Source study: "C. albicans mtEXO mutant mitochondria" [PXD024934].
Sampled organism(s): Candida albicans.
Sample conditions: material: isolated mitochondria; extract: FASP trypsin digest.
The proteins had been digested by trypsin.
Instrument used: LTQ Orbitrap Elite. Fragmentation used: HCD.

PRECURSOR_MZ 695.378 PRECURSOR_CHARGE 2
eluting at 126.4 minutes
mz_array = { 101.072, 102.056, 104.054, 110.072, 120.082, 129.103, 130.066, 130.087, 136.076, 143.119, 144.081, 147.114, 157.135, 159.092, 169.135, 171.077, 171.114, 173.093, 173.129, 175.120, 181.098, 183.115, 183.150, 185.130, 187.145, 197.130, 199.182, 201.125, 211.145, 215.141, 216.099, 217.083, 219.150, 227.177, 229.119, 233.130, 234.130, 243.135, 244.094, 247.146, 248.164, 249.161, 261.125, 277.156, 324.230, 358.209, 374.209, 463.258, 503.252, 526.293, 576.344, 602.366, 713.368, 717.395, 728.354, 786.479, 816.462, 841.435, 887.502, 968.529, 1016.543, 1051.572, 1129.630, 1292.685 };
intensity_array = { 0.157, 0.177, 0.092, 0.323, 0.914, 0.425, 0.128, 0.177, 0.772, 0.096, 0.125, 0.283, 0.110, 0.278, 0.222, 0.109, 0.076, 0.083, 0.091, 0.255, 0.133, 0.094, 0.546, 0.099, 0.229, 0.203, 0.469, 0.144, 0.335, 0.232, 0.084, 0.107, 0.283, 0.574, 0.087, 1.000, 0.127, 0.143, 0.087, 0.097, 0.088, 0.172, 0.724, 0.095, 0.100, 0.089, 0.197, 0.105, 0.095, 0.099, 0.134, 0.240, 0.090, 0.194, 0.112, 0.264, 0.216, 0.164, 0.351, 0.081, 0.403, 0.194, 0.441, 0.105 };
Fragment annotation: 175.120 y1 +R; 602.366 y5; 717.395 y6 +D; 816.462 y7 +V; 887.502 y8 +A; 1016.543 y9 +E; 1129.630 y10 +L; 1292.685 y11 +Y; 261.125 b2 +PY; 374.209 b3 +L; 503.252 b4 +E; 233.130 a2; 102.056 imm(E); 136.076 imm(Y)
Best match: PYLEAVDTNVIR (99%)
Formula: C62H100N16O20
Matched intensity: 35%
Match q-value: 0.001
Organism: Candida albicans
Stretches of unproven order: T8-I11